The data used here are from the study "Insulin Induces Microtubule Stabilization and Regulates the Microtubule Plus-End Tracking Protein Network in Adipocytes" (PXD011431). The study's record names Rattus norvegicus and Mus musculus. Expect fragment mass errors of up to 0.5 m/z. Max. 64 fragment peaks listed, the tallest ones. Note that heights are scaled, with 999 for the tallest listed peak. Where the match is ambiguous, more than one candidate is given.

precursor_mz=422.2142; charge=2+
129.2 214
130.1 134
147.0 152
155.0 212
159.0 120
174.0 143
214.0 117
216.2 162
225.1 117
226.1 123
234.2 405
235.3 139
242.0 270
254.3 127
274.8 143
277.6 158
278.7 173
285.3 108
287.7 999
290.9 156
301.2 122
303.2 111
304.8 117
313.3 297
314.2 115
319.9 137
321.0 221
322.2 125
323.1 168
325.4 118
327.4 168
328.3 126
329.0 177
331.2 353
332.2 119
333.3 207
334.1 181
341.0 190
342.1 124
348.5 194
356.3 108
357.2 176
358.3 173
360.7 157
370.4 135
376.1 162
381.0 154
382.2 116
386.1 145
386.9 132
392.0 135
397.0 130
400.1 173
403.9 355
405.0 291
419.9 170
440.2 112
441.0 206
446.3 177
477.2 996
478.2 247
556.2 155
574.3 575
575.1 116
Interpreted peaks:
  147.0 y1+ +K
  234.2 y2+ +S
  333.3 y3+ +V
  477.2 y5+ +GS
  574.3 y6+ +P
  287.7 y6++
  331.2 y7++ +S
  155.0 a2+
  242.0 a3+
  478.2 y5+ 13C
  575.1 y6+ 13C
Ranked matches: {"[Ammonia-loss]-QASPGSVSK": "99%"}
Modifications: ammonia loss on the N-terminus
Monoisotopic mass: 842.4134 Da
Precursor error: +0.5 ppm
Matched intensity: 35%